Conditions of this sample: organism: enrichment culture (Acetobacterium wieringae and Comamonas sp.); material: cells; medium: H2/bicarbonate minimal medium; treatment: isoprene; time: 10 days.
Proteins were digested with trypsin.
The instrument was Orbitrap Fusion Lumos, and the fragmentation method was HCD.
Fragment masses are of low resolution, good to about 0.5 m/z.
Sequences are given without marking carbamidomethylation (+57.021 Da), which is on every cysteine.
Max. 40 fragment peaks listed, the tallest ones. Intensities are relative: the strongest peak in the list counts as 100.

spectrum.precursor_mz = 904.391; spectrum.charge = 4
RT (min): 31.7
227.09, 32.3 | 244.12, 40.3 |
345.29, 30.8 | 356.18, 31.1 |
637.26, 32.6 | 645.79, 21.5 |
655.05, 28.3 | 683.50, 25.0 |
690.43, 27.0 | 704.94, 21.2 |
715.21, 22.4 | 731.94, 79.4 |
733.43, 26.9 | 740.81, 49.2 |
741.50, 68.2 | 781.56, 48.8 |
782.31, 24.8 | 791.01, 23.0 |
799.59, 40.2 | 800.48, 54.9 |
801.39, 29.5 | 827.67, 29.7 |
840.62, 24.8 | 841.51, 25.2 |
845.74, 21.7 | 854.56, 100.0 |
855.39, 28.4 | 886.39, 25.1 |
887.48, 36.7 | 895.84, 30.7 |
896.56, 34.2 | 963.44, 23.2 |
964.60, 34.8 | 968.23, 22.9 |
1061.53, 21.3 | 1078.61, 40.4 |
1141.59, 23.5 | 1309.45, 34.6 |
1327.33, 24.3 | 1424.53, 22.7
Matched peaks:
| m/z | ion |
|---|---|
| 244.12 | y2 |
| 345.29 | y3 |
| 637.26 | y5 |
| 800.48 | y6 |
| 963.44 | y7 |
| 1078.61 | y8 |
| 841.51 | y13++ |
| 683.50 | b6 |
| 690.43 | b13++ |
| 740.81 | b14++ |
| 854.56 | b16++ |
| 1061.53 | y8-NH3 |
| 781.56 | b15-H2O++ |
| 845.74 | b16-H2O++ |
| 655.05 | b12++ or y10++ |
| 801.39 | y6 isotope |
ID: EGLFHVENTGSHATVQPEEEDDDDYYYETPK [90%]
Modified residues: none
Molecular formula: C157H220N38O61
Theoretical neutral mass: 3613.5281 Da
Backbone bonds with an ion: 11 of 30
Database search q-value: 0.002
Neutral mass: 3613.535 Da
Residues the ladder does not order: E1-V6, E7-A13, V15-Q16, P17-E18, E19-D23, Y27-E28, P30-K31